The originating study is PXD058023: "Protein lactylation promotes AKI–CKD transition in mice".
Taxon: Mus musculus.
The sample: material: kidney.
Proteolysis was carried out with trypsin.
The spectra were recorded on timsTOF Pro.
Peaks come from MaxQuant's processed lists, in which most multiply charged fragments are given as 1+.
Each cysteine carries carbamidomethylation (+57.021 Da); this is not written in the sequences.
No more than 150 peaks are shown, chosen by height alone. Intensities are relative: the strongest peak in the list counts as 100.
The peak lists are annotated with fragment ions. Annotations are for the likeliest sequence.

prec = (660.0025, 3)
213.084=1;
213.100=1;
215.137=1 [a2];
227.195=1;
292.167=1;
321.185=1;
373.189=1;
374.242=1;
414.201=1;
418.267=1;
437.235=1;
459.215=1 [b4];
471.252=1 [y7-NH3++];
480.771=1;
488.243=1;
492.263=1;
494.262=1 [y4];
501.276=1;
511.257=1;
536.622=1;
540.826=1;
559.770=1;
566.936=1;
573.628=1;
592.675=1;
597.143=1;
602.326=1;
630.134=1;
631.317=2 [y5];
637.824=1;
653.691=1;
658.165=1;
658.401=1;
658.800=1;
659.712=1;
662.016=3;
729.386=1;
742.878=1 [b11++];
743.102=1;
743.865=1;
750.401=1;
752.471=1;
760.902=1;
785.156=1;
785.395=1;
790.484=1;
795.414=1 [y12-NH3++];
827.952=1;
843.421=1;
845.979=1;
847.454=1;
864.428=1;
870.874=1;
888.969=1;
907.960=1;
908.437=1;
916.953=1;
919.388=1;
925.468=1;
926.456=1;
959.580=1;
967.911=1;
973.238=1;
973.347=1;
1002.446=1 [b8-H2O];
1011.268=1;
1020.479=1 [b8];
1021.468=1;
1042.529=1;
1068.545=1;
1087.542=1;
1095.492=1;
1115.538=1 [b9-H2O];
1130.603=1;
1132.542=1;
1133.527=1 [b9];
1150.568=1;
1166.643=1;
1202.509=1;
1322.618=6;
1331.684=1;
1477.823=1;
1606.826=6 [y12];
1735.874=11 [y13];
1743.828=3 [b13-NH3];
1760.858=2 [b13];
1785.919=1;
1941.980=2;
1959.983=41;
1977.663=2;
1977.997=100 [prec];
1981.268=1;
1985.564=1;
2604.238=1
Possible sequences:
#1 ELESFREELK[hydroxyisobutyryl]HFEAK - unlikely, 30%